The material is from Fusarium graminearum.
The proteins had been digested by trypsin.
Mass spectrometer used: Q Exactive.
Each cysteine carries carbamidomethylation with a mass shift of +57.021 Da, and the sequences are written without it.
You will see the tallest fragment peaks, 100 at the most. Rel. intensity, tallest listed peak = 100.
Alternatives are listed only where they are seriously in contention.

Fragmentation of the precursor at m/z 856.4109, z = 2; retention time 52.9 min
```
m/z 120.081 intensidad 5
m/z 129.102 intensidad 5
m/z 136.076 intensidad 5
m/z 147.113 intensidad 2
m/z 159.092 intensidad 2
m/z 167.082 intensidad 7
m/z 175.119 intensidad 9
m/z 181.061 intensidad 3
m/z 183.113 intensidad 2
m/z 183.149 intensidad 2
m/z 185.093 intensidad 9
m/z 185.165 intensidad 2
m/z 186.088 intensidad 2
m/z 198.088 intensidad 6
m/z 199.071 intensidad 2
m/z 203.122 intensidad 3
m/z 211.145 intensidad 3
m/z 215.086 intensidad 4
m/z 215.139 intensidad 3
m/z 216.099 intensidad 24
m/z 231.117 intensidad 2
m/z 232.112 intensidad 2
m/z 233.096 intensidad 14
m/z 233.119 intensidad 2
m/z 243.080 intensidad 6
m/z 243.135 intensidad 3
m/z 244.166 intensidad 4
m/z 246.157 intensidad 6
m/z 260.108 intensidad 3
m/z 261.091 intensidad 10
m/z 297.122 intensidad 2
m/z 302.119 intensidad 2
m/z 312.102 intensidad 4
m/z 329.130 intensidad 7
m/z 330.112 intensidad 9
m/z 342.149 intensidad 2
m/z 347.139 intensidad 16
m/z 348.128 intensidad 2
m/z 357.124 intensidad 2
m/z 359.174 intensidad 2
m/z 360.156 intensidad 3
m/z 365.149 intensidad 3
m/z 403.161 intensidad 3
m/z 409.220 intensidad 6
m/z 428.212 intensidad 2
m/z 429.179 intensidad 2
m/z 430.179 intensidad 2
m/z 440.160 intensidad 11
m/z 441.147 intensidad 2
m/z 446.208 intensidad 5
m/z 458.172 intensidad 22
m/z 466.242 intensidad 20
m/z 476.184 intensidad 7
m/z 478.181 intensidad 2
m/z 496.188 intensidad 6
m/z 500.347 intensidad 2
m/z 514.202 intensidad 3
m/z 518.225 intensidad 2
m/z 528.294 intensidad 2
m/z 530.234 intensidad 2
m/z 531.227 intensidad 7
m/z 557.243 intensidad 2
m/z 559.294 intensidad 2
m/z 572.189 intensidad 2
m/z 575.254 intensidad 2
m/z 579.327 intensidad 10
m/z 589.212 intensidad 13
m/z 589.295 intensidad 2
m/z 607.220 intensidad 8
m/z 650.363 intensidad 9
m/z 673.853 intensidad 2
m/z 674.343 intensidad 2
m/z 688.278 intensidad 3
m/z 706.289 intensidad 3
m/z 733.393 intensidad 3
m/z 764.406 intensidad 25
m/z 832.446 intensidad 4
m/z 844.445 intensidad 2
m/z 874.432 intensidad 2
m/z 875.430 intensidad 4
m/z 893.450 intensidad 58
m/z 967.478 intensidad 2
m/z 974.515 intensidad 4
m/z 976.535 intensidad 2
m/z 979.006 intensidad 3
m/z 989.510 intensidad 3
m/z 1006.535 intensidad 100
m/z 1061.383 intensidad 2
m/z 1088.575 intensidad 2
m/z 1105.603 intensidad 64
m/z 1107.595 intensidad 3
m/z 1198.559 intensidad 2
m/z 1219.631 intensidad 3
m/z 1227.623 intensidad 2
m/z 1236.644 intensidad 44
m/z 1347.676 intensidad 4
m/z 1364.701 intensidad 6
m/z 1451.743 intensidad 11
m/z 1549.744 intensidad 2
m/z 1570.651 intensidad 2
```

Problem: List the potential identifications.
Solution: EMSQMVIENALGYAR - near certain

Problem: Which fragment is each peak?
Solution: [(136.08, "Y immonium"), (175.12, "y1"), (186.09, "int(NA)"), (198.09, "int(SQ-18)"), (203.12, "int(MV-28)"), (215.14, "int(IE-28)"), (216.10, "int(SQ)"), (231.12, "int(MV)"), (232.11, "int(QM-28)"), (233.10, "a2"), (243.08, "b2-18"), (243.14, "int(IE)"), (246.16, "y2"), (260.11, "int(QM)"), (261.09, "b2"), (329.13, "int(MSQ-18)"), (330.11, "b3-18"), (347.14, "int(MSQ)"), (359.17, "int(QMV)"), (409.22, "y3"), (428.21, "int(IENA)"), (446.21, "int(SQMV)"), (458.17, "b4-18"), (466.24, "y4"), (476.18, "b4"), (478.18, "int(MSQM)"), (579.33, "y5"), (589.21, "b5-18"), (607.22, "b5"), (650.36, "y6"), (673.85, "y12-18^2"), (674.34, "y12-17^2"), (688.28, "b6-18"), (706.29, "b6"), (764.41, "y7"), (893.45, "y8"), (989.51, "y9-17"), (1006.54, "y9"), (1088.58, "y10-17"), (1105.60, "y10"), (1236.64, "y11"), (1347.68, "y12-17"), (1364.70, "y12"), (1451.74, "y13")]

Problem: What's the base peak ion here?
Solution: At m/z 1006.535: y9, corresponding to the last 9 residues (IENALGYAR), charge 1+.

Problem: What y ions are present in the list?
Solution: y1, y2, y3, y4, y5, y6, y7, y8, y9, y10, y11, y12 and y13.

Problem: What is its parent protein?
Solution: PCI domain-containing protein (FUG_LOCUS562620, A0A2H3GPT9, Gibberella zeae), residues 250 to 264.